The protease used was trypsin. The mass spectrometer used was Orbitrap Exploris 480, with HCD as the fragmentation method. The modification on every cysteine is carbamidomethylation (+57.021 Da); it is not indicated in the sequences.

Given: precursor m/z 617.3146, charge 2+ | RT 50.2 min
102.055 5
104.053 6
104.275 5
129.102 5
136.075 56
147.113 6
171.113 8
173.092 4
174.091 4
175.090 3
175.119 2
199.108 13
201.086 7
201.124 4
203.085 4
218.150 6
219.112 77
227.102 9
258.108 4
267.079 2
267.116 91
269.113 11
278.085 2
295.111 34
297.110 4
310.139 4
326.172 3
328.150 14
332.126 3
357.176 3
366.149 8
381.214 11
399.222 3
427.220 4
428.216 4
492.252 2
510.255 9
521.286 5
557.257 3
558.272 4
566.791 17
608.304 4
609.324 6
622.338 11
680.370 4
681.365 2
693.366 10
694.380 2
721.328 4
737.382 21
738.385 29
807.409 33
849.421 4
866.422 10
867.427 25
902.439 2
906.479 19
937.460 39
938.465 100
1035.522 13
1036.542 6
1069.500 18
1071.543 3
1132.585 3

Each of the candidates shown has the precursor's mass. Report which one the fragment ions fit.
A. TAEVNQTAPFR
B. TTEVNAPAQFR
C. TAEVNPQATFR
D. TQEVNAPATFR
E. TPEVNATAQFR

Answer: E

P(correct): 99%
Explained peaks: y7 (807.409), y8 (906.479), y10²⁺ (566.791), b3 (328.150), y9 (1035.522), b2 (199.108), y5 (622.338), y6 (693.366), a2 (171.113), y4 (521.286), imm. E (102.055), b4 (427.220), y10-NH3²⁺ (558.272), parent-H2O²⁺ (608.304), b3-H2O (310.139), a4 (399.222), y10 (1132.585), y1 (175.119)
Another precursor seems to contribute: YMAEGAVEYAK, 2+, precursor 616.29. Ions: y1 (147.113), y2 (218.150), b2 (295.111), b3 (366.149), y3 (381.214), y4 (510.255), y5 (609.324), y7 (737.382), y8 (866.422), y9 (937.460)